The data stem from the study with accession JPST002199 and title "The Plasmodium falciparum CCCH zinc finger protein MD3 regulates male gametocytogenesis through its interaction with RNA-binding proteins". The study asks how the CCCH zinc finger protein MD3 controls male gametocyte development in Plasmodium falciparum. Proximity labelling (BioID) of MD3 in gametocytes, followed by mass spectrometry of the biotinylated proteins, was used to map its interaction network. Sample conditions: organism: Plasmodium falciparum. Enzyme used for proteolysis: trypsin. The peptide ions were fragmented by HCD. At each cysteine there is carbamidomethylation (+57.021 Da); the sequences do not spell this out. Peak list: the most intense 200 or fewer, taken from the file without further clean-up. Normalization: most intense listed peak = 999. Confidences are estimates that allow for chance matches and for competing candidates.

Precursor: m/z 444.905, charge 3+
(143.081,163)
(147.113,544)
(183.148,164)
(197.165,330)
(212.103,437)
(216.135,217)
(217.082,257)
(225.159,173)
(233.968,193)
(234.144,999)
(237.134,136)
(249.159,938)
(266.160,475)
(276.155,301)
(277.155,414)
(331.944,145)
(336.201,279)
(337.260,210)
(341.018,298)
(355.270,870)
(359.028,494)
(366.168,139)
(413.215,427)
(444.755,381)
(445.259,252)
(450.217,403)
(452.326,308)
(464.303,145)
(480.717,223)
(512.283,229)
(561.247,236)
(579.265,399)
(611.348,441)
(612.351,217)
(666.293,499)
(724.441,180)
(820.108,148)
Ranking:
  KLIPNTSESESK (prob. 0.99)
Formula: C56H97N15O22
Monoisotopic mass: 1331.6933 Da
Matched intensity: 46%
Backbone bonds with an ion: 7 of 11
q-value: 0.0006
Measured neutral mass: 1331.693 Da
Order not shown by the fragments: K1-I3, N5-T6, S9-E10
Labelled peaks:
y2: 234.144
b3: 355.270
y1: 147.113
y6: 666.293
int. PN: 212.103
y4: 450.217
y5: 579.265
b4: 452.326
int. SE: 217.082
y5-H2O: 561.247
y9-H2O 2+: 480.717
y2-H2O: 216.135
b3-H2O: 337.260
b2-NH3: 225.159